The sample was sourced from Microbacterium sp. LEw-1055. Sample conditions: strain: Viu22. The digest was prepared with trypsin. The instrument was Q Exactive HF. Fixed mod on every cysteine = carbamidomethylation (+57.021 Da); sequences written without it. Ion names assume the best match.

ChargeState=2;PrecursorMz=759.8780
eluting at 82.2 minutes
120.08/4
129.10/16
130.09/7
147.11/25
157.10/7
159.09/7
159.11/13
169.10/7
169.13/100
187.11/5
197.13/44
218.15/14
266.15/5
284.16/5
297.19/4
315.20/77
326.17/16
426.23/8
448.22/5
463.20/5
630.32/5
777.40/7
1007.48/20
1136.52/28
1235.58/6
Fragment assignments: 147.11 = y1+ +K, 218.15 = y2+ +A, 315.20 = y3+ +P, 630.32 = y5+ +WE, 777.40 = y6+ +F, 1007.48 = y8+ +TE, 1136.52 = y9+ +E, 1235.58 = y10+ +V, 187.11 = b2+ +VS, 284.16 = b3+ +P, 129.10 = y1-H2O+, 130.09 = y1-NH3+, 297.19 = y3-H2O+, 426.23 = y4-H2O+, 169.10 = b2-H2O+, 266.15 = b3-H2O+, 159.11 = a2+, 169.13 = int. PV-CO, 197.13 = int. PV, 326.17 = int. PVE, 463.20 = int. EFW, 120.08 = immonium F, 159.09 = immonium W
Suggested sequence: VSPVETEFWEPAK
Reliability: 99%
Modifications: none
Chemical formula: C71H103N15O22
Calculated mass: 1517.7402 Da
Backbone bonds with an ion: 9 of 12
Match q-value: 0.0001
Stretches of unproven order: V1-S2, T6-E7, W9-E10